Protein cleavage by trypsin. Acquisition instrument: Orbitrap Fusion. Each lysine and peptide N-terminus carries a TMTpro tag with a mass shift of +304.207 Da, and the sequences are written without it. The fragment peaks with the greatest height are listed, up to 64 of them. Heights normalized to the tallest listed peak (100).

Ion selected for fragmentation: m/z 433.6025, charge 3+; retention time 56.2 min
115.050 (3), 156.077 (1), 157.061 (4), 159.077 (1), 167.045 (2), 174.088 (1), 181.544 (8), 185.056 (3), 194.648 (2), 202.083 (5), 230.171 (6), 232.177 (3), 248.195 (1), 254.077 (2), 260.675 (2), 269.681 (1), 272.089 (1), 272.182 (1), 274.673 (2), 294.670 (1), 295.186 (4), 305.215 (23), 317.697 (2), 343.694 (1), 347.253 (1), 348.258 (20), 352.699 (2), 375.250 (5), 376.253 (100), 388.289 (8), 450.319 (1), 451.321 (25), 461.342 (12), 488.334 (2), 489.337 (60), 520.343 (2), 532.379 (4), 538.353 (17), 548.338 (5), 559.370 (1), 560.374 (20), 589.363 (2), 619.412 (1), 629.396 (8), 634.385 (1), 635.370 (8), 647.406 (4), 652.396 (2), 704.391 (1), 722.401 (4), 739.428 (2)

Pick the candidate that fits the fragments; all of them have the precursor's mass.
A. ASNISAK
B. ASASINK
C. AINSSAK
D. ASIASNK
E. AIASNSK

(E)

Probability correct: 99%
Assigned peaks: 451.321 is y1 +K | 538.353 is y2 +S | 269.681 is y2 2+ | 652.396 is y3 +N | 739.428 is y4 +S | 376.253 is b1 +A | 489.337 is b2 +I | 560.374 is b3 +A | 647.406 is b4 +S | 520.343 is y2-H2O | 260.675 is y2-H2O 2+ | 634.385 is y3-H2O | 635.370 is y3-NH3 | 317.697 is y3-H2O 2+ | 722.401 is y4-NH3 | 629.396 is b4-H2O | 348.258 is a1 | 461.342 is a2 | 532.379 is a3 | 619.412 is a4 | 159.077 is int(AS) | 174.088 is int(SN-CO) | 202.083 is int(SN) | 305.215 is tag ion